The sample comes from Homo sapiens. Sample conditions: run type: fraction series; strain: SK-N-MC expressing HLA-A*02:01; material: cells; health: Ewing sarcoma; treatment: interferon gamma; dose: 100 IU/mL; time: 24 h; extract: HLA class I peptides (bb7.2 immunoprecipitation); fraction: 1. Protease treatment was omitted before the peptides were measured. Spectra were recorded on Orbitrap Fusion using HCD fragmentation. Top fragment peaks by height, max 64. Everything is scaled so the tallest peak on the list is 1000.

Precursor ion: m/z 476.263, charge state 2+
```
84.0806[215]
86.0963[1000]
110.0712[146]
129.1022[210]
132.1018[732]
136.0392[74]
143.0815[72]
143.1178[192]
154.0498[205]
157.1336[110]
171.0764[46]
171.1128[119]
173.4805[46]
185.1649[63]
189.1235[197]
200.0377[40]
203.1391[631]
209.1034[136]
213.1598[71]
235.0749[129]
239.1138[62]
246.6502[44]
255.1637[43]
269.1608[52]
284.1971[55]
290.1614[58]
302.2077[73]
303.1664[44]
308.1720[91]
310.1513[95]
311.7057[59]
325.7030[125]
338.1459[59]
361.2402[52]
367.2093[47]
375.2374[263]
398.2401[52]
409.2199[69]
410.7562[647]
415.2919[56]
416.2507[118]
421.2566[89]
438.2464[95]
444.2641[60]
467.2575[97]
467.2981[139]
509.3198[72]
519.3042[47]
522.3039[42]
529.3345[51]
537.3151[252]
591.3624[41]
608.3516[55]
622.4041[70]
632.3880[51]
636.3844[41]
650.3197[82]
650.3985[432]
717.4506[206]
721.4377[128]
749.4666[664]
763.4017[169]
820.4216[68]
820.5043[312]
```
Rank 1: SM[Oxidation]SSKIIGI
Estimated confidence: almost certain, 98%
Mods: oxidation on M2; Formula: C40H74N10O14S; Calculated monoisotopic mass: 950.5107 Da; Bonds covered: 5 of 8; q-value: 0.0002; Protein: T-complex protein 1 subunit alpha (TCP1, P17987); Observed mass: 950.511 Da; Order not fixed by the main ion series: S1-M2, S3-K5
Ions assigned: 86.10 L/I immonium, 132.10 y1, 84.08 K-NH3 immonium, 717.45 y7, 189.12 y2, 763.40 b7, 235.07 b2, 171.11 y2-H2O, 416.25 internal SSKI, 467.26 prec-H2O++, 650.32 b6, 302.21 y3, 820.42 b8, 444.26 prec-CH4SO++, 415.29 y4, 284.20 y3-H2O, 171.08 b2-CH4SO, 303.17 internal SSK
Probably mixed in: KTHAVLVAL/2 at m/z 476.30, with 203.14 y2, 367.21 b3, 438.25 b4, 537.32 b5, 650.40 b6, 749.47 b7, 820.50 b8